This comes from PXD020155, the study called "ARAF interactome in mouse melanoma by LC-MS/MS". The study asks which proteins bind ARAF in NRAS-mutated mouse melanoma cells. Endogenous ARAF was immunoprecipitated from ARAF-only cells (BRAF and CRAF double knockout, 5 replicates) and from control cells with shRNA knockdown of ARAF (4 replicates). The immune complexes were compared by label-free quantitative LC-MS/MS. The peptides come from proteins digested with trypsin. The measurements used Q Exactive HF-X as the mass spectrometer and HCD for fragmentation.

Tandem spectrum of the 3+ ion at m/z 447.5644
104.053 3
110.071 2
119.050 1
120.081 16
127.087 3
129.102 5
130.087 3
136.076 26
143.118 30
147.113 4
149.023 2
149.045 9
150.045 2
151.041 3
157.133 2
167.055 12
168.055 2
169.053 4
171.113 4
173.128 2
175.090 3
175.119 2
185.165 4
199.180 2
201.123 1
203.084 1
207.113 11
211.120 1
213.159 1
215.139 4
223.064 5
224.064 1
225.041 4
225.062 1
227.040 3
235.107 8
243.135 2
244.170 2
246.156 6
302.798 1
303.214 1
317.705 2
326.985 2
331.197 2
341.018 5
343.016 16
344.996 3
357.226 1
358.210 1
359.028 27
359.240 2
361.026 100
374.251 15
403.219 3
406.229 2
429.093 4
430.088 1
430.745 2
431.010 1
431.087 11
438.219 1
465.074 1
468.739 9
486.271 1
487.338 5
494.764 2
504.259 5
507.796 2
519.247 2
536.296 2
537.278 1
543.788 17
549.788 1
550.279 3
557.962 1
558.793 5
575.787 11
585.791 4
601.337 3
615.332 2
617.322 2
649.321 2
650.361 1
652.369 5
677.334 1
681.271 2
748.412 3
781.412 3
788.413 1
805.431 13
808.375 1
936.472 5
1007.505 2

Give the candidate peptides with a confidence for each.
GIYAMGFNRPSK
Certainty: 99%

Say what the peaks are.
104.053: Imm-M | 120.081: Imm-F | 129.102: y1-H2O | 130.087: y1-NH3 | 136.076: Imm-Y | 143.118: a2 | 147.113: y1 | 171.113: b2 | 331.197: y3 | 403.219: y7(2+) | 468.739: y8(2+) | 504.259: y9(2+) | 585.791: y10(2+) | 601.337: y5 | 748.412: y6 | 788.413: y7-NH3 | 805.431: y7 | 936.472: y8 | 1007.505: y9

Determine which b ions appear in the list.
b2.

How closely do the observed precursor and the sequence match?
The m/z should be 447.5642 in theory, so the error is +0.5 ppm.